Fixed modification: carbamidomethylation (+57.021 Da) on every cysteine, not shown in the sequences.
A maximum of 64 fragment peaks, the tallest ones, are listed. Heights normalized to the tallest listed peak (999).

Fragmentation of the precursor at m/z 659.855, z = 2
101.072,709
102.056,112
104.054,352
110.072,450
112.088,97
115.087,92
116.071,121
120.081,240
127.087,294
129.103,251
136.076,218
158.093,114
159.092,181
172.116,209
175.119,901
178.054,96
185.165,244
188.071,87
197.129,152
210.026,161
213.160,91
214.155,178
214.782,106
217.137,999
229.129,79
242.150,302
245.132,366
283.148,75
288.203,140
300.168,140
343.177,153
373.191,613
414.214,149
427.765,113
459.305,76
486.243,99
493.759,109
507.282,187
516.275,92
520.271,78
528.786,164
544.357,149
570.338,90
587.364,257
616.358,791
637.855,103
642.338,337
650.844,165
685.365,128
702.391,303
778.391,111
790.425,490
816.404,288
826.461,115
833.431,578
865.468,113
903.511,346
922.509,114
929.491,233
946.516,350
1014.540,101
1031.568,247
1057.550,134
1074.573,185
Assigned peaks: 101.072 imm(Q), 104.054 imm(M), 112.088 imm(R-NH3), 158.093 y1-NH3, 175.119 y1, 214.155 internal LQ-CO, 217.137 a2, 242.150 internal LQ, 245.132 b2, 288.203 y2, 300.168 internal QK(carb), 373.191 b3, 459.305 y3, 528.786 y8-H2O++, 570.338 y4-NH3, 587.364 y4, 650.844 precursor-H2O++, 685.365 y5-NH3, 702.391 y5, 816.404 y6-NH3, 833.431 y6, 929.491 y7-NH3, 946.516 y7, 1057.550 y8-NH3, 1074.573 y8
Peptide: MLQIMDQK(carb)LR
Est. probability: 90%
Molecular formula: C55H99N17O16S2
Calculated monoisotopic mass: 1317.6897 Da
Matched intensity: 52%
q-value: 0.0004
Protein match: Copper/silver efflux system, membrane component (cusA, A0A0S4KXN4)
Protein's organism: Candidatus Nitrospira
Precursor neutral mass: 1317.695 Da

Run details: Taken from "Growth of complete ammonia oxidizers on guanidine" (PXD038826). Organism: Candidatus Nitrospira inopinata. Proteolytic enzyme: trypsin. Peptides were fragmented with HCD and the spectra were recorded on Q Exactive HF.